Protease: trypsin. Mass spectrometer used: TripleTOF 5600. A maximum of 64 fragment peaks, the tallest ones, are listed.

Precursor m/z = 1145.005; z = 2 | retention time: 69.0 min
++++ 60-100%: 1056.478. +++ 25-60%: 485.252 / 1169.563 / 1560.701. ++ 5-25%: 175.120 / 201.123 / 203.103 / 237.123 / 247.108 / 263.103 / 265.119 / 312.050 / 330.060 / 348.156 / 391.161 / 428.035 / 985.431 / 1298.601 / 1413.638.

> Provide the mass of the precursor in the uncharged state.
The calculation (m/z − 1.00728) × 2 returns 2287.995 Da.

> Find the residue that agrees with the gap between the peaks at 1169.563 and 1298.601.
For a gap of 129.038, the match is glutamate (E), with residue mass 129.043.

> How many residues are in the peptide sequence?
The peptide has 18 residues.

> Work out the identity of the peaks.
175.120 y1 +R
485.252 y3 +FY
1056.478 y8
1169.563 y9 +I
1298.601 y10 +E
1413.638 y11 +D
1560.701 y12 +F
203.103 b2 +TT
348.156 b3-H2O
237.123 int. TY-CO
247.108 int. TY-H2O
263.103 int. FD
265.119 int. TY
391.161 int. QDF

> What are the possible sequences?
TTYTFDFDEIAEQQDFYR (high, 99%)